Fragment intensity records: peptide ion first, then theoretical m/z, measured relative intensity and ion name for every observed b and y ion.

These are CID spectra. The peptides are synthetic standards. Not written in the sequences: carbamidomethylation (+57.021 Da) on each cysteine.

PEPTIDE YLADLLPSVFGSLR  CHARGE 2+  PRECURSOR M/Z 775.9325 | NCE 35
277.1547 | 2 "b2",
288.2030 | 1 "y2",
348.1918 | 1 "b3",
375.2350 | 1 "y3",
383.2163 | 1 "y7²⁺",
432.2565 | 4 "y4",
463.2187 | 6 "b4",
488.2847 | 1 "y9²⁺",
576.3028 | 12 "b5",
579.3250 | 13 "y5",
602.3402 | 1 "y11²⁺",
637.8588 | 1 "y12²⁺",
678.3933 | 3 "y6",
689.3868 | 42 "b6",
765.4254 | 2 "y7",
786.4396 | 1 "b7",
862.4781 | 100 "y8",
873.4716 | 1 "b8",
972.5400 | 8 "b9",
975.5622 | 23 "y9",
1088.6462 | 5 "y10",
1119.6085 | 2 "b10",
1176.6299 | 1 "b11",
1203.6732 | 4 "y11",
1263.6620 | 1 "b12",
1274.7103 | 5 "y12",
1376.7460 | 1 "b13",
1387.7944 | 1 "y13"

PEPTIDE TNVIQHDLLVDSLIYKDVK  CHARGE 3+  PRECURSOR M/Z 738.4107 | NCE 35
216.0979 | 2 "b2",
245.1552 | 1 "y4²⁺",
246.1812 | 9 "y2",
315.1663 | 4 "b3",
347.1876 | 1 "b6²⁺",
361.2082 | 1 "y3",
383.2289 | 1 "y6²⁺",
404.7010 | 1 "b7²⁺",
428.2504 | 1 "b4",
439.7709 | 1 "y7²⁺",
461.2431 | 1 "b8²⁺",
483.2870 | 2 "y8²⁺",
489.3031 | 2 "y4",
517.7851 | 2 "b9²⁺",
540.8004 | 1 "y9²⁺",
556.3090 | 1 "b5",
567.3193 | 2 "b10²⁺",
590.3346 | 2 "y10²⁺",
624.8328 | 1 "b11²⁺",
646.8766 | 1 "y11²⁺",
652.3665 | 6 "y5",
668.3488 | 4 "b12²⁺",
693.3679 | 3 "b6",
703.4187 | 3 "y12²⁺",
724.8908 | 1 "b13²⁺",
760.9321 | 2 "y13²⁺",
765.4505 | 8 "y6",
781.4329 | 1 "b14²⁺",
808.3948 | 1 "b7",
829.4616 | 10 "y14²⁺",
862.9645 | 1 "b15²⁺",
878.5346 | 3 "y7",
893.4909 | 16 "y15²⁺",
921.4789 | 3 "b8",
927.0120 | 1 "b16²⁺",
950.0330 | 28 "y16²⁺",
965.5666 | 3 "y8",
984.5255 | 100 "b17²⁺",
999.5671 | 12 "y17²⁺",
1034.0597 | 4 "b18²⁺",
1034.5629 | 10 "b9",
1056.5886 | 1 "y18²⁺",
1080.5935 | 5 "y9",
1133.6313 | 2 "b10",
1179.6620 | 2 "y10",
1248.6583 | 3 "b11",
1292.7460 | 1 "y11",
1335.6903 | 1 "b12",
1405.8301 | 1 "y12",
1448.7744 | 1 "b13",
1520.8571 | 1 "y13",
1561.8584 | 1 "b14",
1657.9159 | 1 "y14",
1724.9218 | 1 "b15"

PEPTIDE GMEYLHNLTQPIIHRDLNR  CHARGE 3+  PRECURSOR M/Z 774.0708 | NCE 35
289.1619 | 1 "y2",
318.1118 | 4 "b3",
337.1906 | 1 "y5²⁺",
366.1627 | 1 "b6²⁺",
402.2459 | 12 "y3",
405.7201 | 2 "y6²⁺",
423.1842 | 1 "b7²⁺",
462.2621 | 2 "y7²⁺",
481.1751 | 5 "b4",
517.2729 | 2 "y4",
530.2501 | 1 "b9²⁺",
567.3306 | 13 "y9²⁺",
594.2592 | 5 "b5",
594.2793 | 5 "b10²⁺",
631.3598 | 4 "y10²⁺",
673.3740 | 5 "y5",
681.8837 | 24 "y11²⁺",
699.3477 | 3 "b12²⁺",
731.3181 | 17 "b6",
738.4257 | 25 "y12²⁺",
755.8898 | 5 "b13²⁺",
795.4471 | 54 "y13²⁺",
810.4329 | 1 "y6",
824.4193 | 1 "b14²⁺",
845.3610 | 7 "b7",
863.9766 | 100 "y14²⁺",
902.4698 | 2 "b15²⁺",
920.5187 | 31 "y15²⁺",
923.5170 | 1 "y7",
958.4451 | 5 "b8",
959.9833 | 12 "b16²⁺",
1002.0503 | 19 "y16²⁺",
1016.5253 | 2 "b17²⁺",
1036.6011 | 1 "y8",
1059.4928 | 3 "b9",
1066.5717 | 5 "y17²⁺",
1073.5468 | 3 "b18²⁺",
1133.6538 | 1 "y9",
1187.5514 | 4 "b10",
1261.7124 | 1 "y10",
1284.6041 | 1 "b11",
1362.7600 | 1 "y11",
1397.6882 | 1 "b12",
1510.7722 | 1 "b13",
1647.8312 | 1 "b14"

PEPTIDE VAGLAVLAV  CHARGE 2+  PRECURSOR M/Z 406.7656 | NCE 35
118.0863 | 3 "y1",
171.1128 | 2 "b2",
189.1234 | 11 "y2",
228.1343 | 1 "b3",
302.2074 | 52 "y3",
341.2183 | 7 "b4",
412.2554 | 4 "b5",
472.3130 | 5 "y5",
511.3239 | 100 "b6",
585.3970 | 1 "y6",
624.4079 | 18 "b7",
642.4185 | 4 "y7",
695.4450 | 53 "b8",
713.4556 | 2 "y8"

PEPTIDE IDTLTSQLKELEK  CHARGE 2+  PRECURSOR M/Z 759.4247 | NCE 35
229.1183 | 2 "b2",
276.1554 | 4 "y2",
330.1660 | 9 "b3",
380.2342 | 1 "y6²⁺",
389.2395 | 7 "y3",
443.2500 | 3 "b4",
444.2635 | 1 "y7²⁺",
487.7795 | 1 "y8²⁺",
518.2820 | 15 "y4",
538.3033 | 9 "y9²⁺",
544.2977 | 2 "b5",
565.3086 | 2 "b10²⁺",
594.8453 | 16 "y10²⁺",
645.3692 | 100 "y11²⁺",
646.3770 | 26 "y5",
686.3719 | 5 "b12²⁺",
872.4724 | 7 "b8",
887.5197 | 9 "y7",
974.5517 | 37 "y8",
1000.5673 | 3 "b9",
1075.5994 | 47 "y9",
1129.6100 | 14 "b10",
1188.6835 | 8 "y10",
1242.6940 | 13 "b11",
1289.7311 | 5 "y11",
1371.7366 | 16 "b12",
1404.7581 | 1 "y12"

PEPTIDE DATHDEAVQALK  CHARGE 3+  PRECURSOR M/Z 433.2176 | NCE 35
147.1128 | 5 "y1",
166.1206 | 1 "y3²⁺",
187.0713 | 15 "b2",
213.0926 | 1 "b4²⁺",
230.1499 | 5 "y4²⁺",
260.1969 | 4 "y2",
270.6061 | 1 "b5²⁺",
279.6841 | 14 "y5²⁺",
288.1190 | 1 "b3",
315.2027 | 7 "y6²⁺",
331.2340 | 19 "y3",
335.1274 | 9 "b6²⁺",
370.6459 | 21 "b7²⁺",
379.7240 | 2 "y7²⁺",
420.1801 | 28 "b8²⁺",
425.1779 | 10 "b4",
437.2375 | 1 "y8²⁺",
459.2926 | 66 "y4",
484.2094 | 7 "b9²⁺",
505.7669 | 5 "y9²⁺",
519.7280 | 8 "b10²⁺",
540.2049 | 2 "b5",
556.2908 | 100 "y10²⁺",
558.3610 | 30 "y5",
576.2700 | 6 "b11²⁺",
591.8093 | 6 "y11²⁺",
629.3981 | 8 "y6",
669.2474 | 7 "b6",
740.2845 | 27 "b7",
758.4407 | 1 "y7",
839.3530 | 4 "b8",
873.4677 | 1 "y8",
967.4116 | 1 "b9",
1038.4487 | 1 "b10"

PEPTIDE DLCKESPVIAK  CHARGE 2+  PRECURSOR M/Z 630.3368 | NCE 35
218.1499 | 12 "y2",
229.1183 | 4 "b2",
331.2340 | 11 "y3",
367.1629 | 1 "b6²⁺",
372.2185 | 1 "y7²⁺",
389.1489 | 23 "b3",
415.6893 | 3 "b7²⁺",
430.3024 | 1 "y4",
436.2660 | 3 "y8²⁺",
465.2235 | 3 "b8²⁺",
516.2813 | 100 "y9²⁺",
521.7655 | 6 "b9²⁺",
527.3552 | 19 "y5",
557.2841 | 5 "b10²⁺",
572.8234 | 75 "y10²⁺",
614.3872 | 42 "y6",
646.2865 | 11 "b5",
733.3185 | 11 "b6",
743.4298 | 64 "y7",
830.3713 | 1 "b7",
871.5247 | 45 "y8",
929.4397 | 25 "b8",
1031.5554 | 13 "y9",
1042.5238 | 29 "b9",
1113.5609 | 18 "b10"

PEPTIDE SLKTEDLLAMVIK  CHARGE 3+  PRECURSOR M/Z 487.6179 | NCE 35
147.1128 | 2 "y1",
180.1363 | 1 "y3²⁺",
201.1234 | 4 "b2",
245.6565 | 1 "y4²⁺",
260.1969 | 6 "y2",
280.1579 | 1 "b5²⁺",
281.1751 | 3 "y5²⁺",
329.2183 | 6 "b3",
337.6714 | 30 "b6²⁺",
337.7171 | 30 "y6²⁺",
359.2653 | 7 "y3",
394.2134 | 32 "b7²⁺",
394.2592 | 32 "y7²⁺",
430.2660 | 1 "b4",
450.7555 | 59 "b8²⁺",
486.2740 | 1 "b9²⁺",
490.3058 | 1 "y4",
551.7943 | 4 "b10²⁺",
559.3086 | 3 "b5",
561.3429 | 100 "y5",
566.8177 | 1 "y10²⁺",
601.3285 | 12 "b11²⁺",
630.8652 | 24 "y11²⁺",
657.8705 | 12 "b12²⁺",
674.3356 | 67 "b6",
674.4269 | 67 "y6",
687.4073 | 1 "y12²⁺",
787.4196 | 52 "b7",
787.5110 | 52 "y7",
900.5037 | 3 "b8",
902.5380 | 1 "y8",
971.5408 | 2 "b9",
1102.5813 | 1 "b10",
1132.6282 | 1 "y10",
1201.6497 | 1 "b11"